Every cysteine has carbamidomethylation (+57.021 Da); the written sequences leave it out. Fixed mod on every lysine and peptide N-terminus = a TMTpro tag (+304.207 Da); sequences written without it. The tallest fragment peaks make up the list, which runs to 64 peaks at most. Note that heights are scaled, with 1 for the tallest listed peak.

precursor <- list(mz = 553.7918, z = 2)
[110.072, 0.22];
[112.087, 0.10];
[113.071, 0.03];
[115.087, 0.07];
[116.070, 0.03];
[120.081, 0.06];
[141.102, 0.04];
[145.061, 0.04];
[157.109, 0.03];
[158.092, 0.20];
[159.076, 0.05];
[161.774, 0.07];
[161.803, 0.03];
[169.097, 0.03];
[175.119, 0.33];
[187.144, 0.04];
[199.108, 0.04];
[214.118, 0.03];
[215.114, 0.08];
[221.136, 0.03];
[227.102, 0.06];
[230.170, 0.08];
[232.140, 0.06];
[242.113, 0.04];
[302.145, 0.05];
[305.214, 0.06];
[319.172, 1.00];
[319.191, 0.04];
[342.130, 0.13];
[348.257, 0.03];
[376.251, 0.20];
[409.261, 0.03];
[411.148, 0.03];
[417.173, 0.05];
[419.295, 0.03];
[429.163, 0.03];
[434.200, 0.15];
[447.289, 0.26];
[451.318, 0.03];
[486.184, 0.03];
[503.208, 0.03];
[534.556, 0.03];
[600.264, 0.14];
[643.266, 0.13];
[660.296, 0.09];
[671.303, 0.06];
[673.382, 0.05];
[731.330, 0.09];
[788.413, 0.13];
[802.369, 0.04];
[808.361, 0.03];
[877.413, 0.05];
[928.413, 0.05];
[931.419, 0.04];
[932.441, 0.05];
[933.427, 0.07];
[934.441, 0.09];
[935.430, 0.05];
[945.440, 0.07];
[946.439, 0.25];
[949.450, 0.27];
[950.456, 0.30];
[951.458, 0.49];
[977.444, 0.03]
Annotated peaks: 175.119 [y1 +R], 232.140 [y2 +G], 319.172 [y3 +S], 434.200 [y4 +D], 660.296 [y6 +PE], 731.330 [y7 +A], 376.251 [b1 +A], 447.289 [b2 +A], 673.382 [b4 +PE], 788.413 [b5 +D], 157.109 [y1-H2O], 158.092 [y1-NH3], 215.114 [y2-NH3], 302.145 [y3-NH3], 417.173 [y4-NH3], 643.266 [y6-NH3], 348.257 [a1], 419.295 [a2], 141.102 [int. AP-CO], 145.061 [int. SG], 169.097 [int. AP], 199.108 [int. PE-CO], 227.102 [int. PE], 342.130 [int. PED], 429.163 [int. PEDS], 486.184 [int. PEDSG], 112.087 [imm(R-NH3)], 305.214 [cleaved tag]
What it could be:
1. AAPEDSGR - 0.99
Modified residues: only the fixed ones; Molecular formula: C39[13C]7H76N12[15N]2O17; Monoisotopic mass: 1105.5688 Da; Precursor mass error: +0.2 ppm; Intensity explained: 54%; Backbone bonds with an ion: 6 of 7; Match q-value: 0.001; Source protein: Basement membrane-specific heparan sulfate proteoglycan core protein (HSPG2, P98160); Residues: 3355-3362; Protein's organism: Homo sapiens; Order not shown by the fragments: P3-E4

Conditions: Species of origin: Homo sapiens. Conditions of this sample: strain: PC3; fraction: 17. Protease for the digest: trypsin. The peptide ions were fragmented by HCD; the mass spectrometer was Q Exactive.